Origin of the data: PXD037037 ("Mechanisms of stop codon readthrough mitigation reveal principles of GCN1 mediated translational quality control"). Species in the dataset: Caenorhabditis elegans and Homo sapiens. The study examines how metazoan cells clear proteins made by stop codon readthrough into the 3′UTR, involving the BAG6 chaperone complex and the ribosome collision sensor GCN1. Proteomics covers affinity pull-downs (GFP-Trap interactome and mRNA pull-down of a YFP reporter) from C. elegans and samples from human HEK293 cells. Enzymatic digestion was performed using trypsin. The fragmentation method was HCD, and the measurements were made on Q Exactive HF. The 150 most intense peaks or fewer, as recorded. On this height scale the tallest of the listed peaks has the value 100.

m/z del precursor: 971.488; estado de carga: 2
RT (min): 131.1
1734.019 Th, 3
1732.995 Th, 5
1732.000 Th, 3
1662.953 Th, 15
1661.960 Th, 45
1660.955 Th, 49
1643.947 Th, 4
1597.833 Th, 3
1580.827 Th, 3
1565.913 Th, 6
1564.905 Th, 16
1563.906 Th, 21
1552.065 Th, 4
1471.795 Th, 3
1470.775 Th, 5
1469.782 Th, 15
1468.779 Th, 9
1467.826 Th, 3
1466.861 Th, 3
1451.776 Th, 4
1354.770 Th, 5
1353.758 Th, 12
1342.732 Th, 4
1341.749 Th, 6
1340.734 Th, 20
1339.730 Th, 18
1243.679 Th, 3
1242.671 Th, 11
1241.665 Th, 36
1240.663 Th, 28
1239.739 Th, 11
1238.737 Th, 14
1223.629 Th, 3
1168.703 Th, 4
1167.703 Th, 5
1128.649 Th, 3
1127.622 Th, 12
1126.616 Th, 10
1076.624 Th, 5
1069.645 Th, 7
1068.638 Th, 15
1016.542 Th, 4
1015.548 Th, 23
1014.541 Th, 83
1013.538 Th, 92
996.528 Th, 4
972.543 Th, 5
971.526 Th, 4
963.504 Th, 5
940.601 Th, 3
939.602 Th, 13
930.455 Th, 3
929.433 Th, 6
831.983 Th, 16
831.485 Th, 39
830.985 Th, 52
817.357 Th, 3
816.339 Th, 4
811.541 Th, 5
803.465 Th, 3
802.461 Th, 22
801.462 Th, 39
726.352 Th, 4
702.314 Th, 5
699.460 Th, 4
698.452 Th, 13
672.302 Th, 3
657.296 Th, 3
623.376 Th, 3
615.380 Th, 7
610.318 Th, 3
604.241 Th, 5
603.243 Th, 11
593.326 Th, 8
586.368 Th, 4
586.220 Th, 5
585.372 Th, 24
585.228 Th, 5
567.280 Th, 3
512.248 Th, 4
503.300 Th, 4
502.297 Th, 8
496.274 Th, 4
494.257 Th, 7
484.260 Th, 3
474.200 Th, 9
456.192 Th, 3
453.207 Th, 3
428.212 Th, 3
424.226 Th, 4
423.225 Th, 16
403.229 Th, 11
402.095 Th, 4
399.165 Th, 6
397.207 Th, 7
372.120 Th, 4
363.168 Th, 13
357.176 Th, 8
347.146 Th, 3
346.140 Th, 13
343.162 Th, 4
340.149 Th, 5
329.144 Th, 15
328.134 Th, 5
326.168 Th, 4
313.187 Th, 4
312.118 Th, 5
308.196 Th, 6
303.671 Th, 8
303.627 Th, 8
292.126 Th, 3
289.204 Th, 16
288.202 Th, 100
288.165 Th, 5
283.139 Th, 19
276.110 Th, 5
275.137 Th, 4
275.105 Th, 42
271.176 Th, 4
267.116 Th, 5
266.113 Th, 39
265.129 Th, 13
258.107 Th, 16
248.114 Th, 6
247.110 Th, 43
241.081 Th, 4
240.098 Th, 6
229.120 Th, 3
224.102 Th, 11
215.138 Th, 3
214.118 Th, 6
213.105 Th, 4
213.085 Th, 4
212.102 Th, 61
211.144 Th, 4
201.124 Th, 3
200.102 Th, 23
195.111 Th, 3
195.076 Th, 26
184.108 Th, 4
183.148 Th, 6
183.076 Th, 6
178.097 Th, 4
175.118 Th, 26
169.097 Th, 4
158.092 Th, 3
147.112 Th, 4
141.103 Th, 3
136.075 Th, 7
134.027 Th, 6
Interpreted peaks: nothing assigned
Proposed sequence: none found